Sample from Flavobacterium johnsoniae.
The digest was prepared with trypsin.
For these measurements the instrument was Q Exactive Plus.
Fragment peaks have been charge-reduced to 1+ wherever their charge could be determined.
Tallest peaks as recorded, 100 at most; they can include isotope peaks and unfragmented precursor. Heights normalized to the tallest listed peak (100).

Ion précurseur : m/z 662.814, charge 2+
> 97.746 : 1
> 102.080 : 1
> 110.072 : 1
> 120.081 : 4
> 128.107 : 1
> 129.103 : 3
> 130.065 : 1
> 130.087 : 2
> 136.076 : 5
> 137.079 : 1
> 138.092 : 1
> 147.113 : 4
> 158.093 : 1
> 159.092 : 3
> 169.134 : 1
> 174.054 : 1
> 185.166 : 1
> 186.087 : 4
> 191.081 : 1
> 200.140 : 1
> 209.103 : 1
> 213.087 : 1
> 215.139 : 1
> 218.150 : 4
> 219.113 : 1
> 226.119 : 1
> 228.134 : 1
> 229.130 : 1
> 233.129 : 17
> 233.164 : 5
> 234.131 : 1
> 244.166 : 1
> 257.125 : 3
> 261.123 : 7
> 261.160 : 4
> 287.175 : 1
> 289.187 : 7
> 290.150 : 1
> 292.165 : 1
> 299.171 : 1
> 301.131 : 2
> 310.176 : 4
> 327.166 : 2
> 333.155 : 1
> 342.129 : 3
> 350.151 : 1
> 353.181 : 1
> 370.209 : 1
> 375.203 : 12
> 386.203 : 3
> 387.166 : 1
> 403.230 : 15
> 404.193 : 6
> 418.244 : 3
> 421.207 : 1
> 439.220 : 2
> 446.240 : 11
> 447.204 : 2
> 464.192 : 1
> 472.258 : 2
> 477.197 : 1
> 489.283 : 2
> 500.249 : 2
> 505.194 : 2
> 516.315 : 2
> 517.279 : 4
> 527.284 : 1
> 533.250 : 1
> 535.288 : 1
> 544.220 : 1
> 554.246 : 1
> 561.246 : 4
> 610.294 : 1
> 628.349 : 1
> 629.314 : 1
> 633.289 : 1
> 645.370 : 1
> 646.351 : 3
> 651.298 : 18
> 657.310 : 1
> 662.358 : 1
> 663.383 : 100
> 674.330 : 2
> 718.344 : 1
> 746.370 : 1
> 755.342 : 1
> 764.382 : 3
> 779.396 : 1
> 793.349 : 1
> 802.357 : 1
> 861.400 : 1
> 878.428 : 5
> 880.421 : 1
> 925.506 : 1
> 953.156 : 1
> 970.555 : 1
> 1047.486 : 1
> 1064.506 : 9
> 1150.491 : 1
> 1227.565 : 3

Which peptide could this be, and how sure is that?
PYWNIPDEYK
Reliability: 99%

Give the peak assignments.
651.298	y5
233.129	a2
1064.506	y8
261.123	b2
878.428	y7
136.076	imm Y
147.113	y1
310.176	y2
561.246	b4
159.092	imm W
1227.565	y9
342.129	internal PDE
129.103	y1-H2O
764.382	y6
674.330	b5
505.194	internal PDEY
301.131	internal WN
447.204	b3
130.087	y1-NH3
439.220	y3
421.207	y3-H2O
234.131	a2 isotope
200.140	internal NI-CO
350.151	internal YW
633.289	y5-H2O
213.087	internal PD
228.134	internal NI
861.400	y7-NH3
464.192	internal YWN
292.165	y2-H2O
554.246	y4
533.250	a4
657.310	b5-NH3
544.220	b4-NH3
1047.486	y8-NH3
746.370	y6-H2O
137.079	imm Y isotope

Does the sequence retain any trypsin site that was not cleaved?
None.

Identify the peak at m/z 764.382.
m/z 764.382 = y6; the last 6 residues (IPDEYK), charge 1+.

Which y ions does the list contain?
y1, y2, y3, y4, y5, y6, y7, y8 and y9.